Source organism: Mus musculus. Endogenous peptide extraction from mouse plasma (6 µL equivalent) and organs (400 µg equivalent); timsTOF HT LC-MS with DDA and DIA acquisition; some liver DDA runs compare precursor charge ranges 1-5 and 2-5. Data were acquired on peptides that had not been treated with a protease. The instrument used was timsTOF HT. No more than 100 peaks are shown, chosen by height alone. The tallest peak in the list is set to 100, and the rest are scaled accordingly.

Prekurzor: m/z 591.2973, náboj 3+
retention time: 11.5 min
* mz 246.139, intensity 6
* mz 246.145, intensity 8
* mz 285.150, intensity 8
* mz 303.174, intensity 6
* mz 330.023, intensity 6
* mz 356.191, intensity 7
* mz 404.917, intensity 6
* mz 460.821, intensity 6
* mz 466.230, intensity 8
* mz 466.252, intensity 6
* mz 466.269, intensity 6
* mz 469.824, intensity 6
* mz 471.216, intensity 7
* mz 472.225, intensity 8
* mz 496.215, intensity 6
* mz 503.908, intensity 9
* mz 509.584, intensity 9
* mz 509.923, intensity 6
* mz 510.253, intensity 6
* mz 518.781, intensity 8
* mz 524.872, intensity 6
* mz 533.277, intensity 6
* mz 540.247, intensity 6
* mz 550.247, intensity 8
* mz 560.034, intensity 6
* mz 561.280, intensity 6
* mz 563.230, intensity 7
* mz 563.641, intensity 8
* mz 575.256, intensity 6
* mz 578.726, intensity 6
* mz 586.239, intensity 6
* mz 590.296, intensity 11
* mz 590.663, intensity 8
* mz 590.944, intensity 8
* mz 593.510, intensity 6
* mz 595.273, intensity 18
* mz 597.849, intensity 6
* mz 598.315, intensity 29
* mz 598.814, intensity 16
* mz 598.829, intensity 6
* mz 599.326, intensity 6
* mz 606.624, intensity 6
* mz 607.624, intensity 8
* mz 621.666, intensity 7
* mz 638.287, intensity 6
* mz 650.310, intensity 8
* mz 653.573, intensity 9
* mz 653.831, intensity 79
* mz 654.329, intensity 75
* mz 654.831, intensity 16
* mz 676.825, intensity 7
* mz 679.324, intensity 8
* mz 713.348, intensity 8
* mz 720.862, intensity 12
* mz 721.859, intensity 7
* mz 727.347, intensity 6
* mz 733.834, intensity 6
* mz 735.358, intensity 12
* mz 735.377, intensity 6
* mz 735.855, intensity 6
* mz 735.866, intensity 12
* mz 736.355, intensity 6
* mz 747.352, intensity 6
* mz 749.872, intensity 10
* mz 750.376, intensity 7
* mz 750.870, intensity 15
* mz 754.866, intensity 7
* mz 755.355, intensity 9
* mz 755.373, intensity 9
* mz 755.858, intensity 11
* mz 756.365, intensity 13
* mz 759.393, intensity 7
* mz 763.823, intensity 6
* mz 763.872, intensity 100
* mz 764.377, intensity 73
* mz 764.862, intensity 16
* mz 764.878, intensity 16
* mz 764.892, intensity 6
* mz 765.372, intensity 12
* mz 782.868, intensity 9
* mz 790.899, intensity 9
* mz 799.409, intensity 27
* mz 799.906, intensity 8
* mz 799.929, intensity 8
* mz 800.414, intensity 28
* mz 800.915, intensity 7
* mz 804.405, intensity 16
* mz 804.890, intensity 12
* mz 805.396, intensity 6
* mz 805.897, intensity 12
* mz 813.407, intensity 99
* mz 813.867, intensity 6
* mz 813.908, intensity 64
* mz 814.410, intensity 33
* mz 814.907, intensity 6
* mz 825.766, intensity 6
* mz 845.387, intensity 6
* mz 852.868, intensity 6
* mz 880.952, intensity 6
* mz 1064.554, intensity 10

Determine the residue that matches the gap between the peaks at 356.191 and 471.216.
For a gap of 115.025, the match is aspartate (D), with residue mass 115.027.

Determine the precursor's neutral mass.
In daltons, 1770.870, from (m/z − 1.00728) × 3.

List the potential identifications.
AVNADKHQSLGGQYGVQ (confidence 99%)

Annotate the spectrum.
246.15 y(2), 285.15 b(3), 356.19 b(4), 466.23 y(4), 471.22 b(5), 561.28 b(11)^2, 653.83 b(13)^2, 654.33 b(13)^2 isotope, 654.83 b(13)^2 2nd isotope, 735.36 b(14)^2, 735.86 b(14)^2 isotope, 735.87 b(14)^2 isotope, 736.36 b(14)^2 2nd isotope, 754.87 b(15)-H2O^2, 755.36 b(15)-NH3^2, 755.37 b(15)-H2O^2 isotope, 755.86 b(15)-NH3^2 isotope, 756.37 b(15)-NH3^2 2nd isotope, 763.87 b(15)^2, 764.38 b(15)^2 isotope, 764.88 b(15)^2 2nd isotope, 804.41 b(16)-H2O^2, 804.89 b(16)-NH3^2, 805.40 b(16)-NH3^2 isotope, 813.41 b(16)^2, 813.91 b(16)^2 isotope, 814.41 b(16)^2 2nd isotope, 814.91 b(16)^2 3rd isotope, 1064.55 b(10)

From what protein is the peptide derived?
Protein disulfide-isomerase A6 (Pdia6, Q922R8), residues 80 to 96.

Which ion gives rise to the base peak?
Ion b(15)^2 is the peak at m/z 763.872: the first 15 residues (AVNADKHQSLGGQYG), charge 2+.